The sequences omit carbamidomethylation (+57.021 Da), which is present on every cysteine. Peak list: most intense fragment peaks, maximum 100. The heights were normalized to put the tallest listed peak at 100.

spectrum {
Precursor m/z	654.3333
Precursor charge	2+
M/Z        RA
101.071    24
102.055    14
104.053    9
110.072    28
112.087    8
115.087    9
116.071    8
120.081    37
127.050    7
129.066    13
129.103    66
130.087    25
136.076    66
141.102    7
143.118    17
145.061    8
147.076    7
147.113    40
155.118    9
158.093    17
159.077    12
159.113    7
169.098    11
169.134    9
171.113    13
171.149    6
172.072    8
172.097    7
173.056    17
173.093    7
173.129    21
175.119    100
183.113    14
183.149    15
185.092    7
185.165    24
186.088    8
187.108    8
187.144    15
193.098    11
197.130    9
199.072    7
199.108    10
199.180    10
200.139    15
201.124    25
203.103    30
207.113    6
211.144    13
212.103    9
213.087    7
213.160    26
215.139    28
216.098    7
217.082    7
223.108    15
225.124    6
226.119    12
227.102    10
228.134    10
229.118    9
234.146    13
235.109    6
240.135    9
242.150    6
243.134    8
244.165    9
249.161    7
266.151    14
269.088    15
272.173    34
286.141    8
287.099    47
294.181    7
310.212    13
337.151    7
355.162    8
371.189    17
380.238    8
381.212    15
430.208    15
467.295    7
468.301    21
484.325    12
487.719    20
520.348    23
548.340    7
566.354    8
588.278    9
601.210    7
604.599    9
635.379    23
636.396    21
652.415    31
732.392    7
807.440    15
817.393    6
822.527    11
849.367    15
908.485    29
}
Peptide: DGNITGIQQFSK
Probability correct: 99%
Mods: none
Chemical formula: C56H90N16O20
Monoisotopic mass: 1306.6517 Da
Explained intensity: 23%
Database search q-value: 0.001
Source protein: Chromodomain-helicase-DNA-binding protein 8 (CHD8, Q9HCK8)
Residues: 1289-1300
Protein's organism: Homo sapiens
Neutral mass: 1306.652 Da
Peak annotations: y1 (147.113); y2 (234.146); y3 (381.212); y7 (807.440); y8 (908.485); b2 (173.056); b3 (287.099); y1-H2O (129.103); y1-NH3 (130.087); b3-H2O (269.088); a2 (145.061); Q immonium (101.071); F immonium (120.081)

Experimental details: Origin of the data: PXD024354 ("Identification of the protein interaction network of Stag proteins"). Material from Homo sapiens was analysed. Conditions of this sample: strain: HCT116 RAD21-mAID-mClover OsTIR1; material: chromatin-bound protein immunoprecipitate. Enzyme: trypsin. Instrument of acquisition: Q Exactive. Multiply charged fragments may be listed at their singly charged m/z, since the data were charge-deconvoluted.